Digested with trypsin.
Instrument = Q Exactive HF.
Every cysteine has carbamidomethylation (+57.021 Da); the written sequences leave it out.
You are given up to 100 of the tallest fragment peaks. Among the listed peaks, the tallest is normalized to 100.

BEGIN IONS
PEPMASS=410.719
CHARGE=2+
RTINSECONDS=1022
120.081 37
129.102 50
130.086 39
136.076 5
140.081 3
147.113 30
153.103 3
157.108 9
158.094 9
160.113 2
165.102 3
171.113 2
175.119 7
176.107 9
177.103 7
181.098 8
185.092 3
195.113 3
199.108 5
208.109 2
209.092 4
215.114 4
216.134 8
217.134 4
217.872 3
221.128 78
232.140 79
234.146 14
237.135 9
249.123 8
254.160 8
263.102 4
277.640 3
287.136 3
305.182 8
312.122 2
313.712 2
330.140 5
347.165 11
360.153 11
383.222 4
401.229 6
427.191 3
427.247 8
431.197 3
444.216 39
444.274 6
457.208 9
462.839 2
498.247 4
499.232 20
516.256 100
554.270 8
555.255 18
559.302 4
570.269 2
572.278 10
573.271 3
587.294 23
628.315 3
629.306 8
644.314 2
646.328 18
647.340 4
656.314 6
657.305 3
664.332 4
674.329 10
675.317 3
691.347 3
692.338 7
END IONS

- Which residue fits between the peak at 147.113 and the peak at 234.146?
  A gap of 87.033 fits serine (S), residue mass 87.032.

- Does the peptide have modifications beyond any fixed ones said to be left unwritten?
  Modifications to report: none.

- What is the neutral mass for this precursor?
  With 1.00728 as the proton mass, (m/z − 1.00728) × 2 = 819.423 Da.

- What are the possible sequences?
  {"RPFDASK": "99%"}

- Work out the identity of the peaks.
  120.08 [imm. F]; 129.10 [y1-H2O]; 130.09 [y1-NH3]; 147.11 [y1]; 216.13 [y2-H2O]; 234.15 [y2]; 237.14 [b2-NH3]; 254.16 [b2]; 263.10 [internal FD]; 305.18 [y3]; 360.15 [internal PFD]; 383.22 [b3-H2O]; 401.23 [b3]; 498.25 [b4-H2O]; 499.23 [b4-NH3]; 516.26 [b4]; 559.30 [a5]; 570.27 [b5-NH3]; 587.29 [b5]; 646.33 [a6]; 656.31 [b6-H2O]; 657.31 [b6-NH3]; 664.33 [y6]; 674.33 [b6]

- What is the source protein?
  Guanine nucleotide exchange factor (PROFUN_08462, A0A2P6N1T4, Planoprotostelium fungivorum), residues 157 to 163; it is shared, with other genes numbering 1.

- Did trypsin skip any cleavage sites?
  No.